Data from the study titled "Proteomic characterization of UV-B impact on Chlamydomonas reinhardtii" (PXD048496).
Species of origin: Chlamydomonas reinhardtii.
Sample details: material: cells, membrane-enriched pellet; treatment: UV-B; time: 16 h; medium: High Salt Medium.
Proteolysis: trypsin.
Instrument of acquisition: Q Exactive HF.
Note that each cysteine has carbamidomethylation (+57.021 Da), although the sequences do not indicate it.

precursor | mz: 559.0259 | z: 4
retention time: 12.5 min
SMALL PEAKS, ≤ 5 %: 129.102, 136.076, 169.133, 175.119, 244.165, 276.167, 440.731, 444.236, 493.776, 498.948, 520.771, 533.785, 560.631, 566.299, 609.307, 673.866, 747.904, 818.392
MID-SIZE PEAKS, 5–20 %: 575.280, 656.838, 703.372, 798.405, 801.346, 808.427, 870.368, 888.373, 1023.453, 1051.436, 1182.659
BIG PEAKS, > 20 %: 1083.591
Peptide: KGEEGGEGGSYVPVTQRPETR
Probability: 0.90
Chemical formula: C93H149N29O35
Explained intensity: 66%
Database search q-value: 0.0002
From protein: Intron-binding protein aquarius (CHLRE_06g300750v5, A0A2K3DR41)
Protein positions: 318-338
Measured neutral mass: 2232.074 Da
Residues whose order the peaks leave open: K1-G9, T15-E19
Assignments: 175.119 (y1); 276.167 (y2); 444.236 (y7++); 493.776 (y8++); 1083.591 (y9); 1182.659 (y10); 801.346 (b9); 888.373 (b10); 1051.436 (b11); 533.785 (y9-NH3++); 870.368 (b10-H2O); 136.076 (Imm-Y)